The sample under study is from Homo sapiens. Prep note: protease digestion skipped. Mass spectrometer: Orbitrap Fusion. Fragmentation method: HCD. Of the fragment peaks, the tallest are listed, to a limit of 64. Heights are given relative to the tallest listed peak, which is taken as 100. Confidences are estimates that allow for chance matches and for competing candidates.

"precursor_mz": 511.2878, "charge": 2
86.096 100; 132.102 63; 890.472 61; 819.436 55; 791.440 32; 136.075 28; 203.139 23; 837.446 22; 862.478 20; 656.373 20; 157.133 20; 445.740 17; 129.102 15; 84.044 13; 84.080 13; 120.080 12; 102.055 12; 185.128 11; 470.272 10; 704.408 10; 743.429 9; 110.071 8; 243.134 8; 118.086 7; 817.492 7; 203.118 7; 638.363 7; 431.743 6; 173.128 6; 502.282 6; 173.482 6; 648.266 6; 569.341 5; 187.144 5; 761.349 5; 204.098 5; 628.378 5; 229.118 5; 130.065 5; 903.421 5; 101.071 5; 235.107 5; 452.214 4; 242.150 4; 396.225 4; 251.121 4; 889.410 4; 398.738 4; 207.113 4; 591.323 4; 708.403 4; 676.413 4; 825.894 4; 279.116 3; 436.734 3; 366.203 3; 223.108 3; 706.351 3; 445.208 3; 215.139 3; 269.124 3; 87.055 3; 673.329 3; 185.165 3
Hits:
- ALERVSYAL | firm
Modifications: none
Precursor mass error: +0.6 ppm
Bonds covered: 7 of 8
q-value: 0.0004
Ion assignments: 84.044 [E-H2O immonium]; 86.096 [L/I immonium]; 102.055 [E immonium]; 132.102 [y1]; 136.075 [Y immonium]; 157.133 [a2]; 185.128 [b2]; 203.139 [y2]; 207.113 [internal YA-CO]; 215.139 [internal LE-CO]; 235.107 [internal YA]; 243.134 [internal LE]; 366.203 [y3]; 436.734 [b8-H2O^2]; 445.740 [b8^2]; 470.272 [b4]; 502.282 [parent-H2O^2]; 569.341 [b5]; 628.378 [a6]; 638.363 [b6-H2O]; 656.373 [b6]; 708.403 [y6]; 791.440 [a7]; 819.436 [b7]; 837.446 [y7]; 862.478 [a8]; 890.472 [b8]